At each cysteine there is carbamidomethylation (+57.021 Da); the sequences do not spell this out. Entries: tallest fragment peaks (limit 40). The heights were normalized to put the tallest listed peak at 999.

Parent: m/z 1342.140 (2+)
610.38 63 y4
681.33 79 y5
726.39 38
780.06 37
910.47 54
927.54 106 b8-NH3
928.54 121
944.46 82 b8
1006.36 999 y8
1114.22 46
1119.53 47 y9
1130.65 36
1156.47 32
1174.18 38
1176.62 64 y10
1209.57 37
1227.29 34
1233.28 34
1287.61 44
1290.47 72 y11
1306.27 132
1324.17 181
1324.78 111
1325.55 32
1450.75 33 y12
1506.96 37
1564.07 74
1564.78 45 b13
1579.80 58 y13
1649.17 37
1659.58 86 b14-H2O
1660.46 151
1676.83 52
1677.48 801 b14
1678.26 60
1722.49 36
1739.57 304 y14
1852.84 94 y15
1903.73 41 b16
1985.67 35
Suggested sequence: DILNLVYICECNGLPEVANYWK [0.99]
Share of listed intensity explained: 67%
Observed mass: 2682.265 Da
Order not shown by the fragments: D1-Y7, P15-E16, N19-K22

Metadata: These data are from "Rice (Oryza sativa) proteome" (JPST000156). This one is from Oryza sativa. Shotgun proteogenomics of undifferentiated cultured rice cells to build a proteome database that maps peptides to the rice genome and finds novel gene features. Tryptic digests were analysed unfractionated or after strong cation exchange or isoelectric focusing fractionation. Sample details: material: undifferentiated cultured cells; extract: tryptic digest; fraction: IEF fraction 1. Enzyme used for proteolysis: trypsin. Instrument: LTQ Orbitrap. MS2 resolution: low (0.5 m/z tolerance).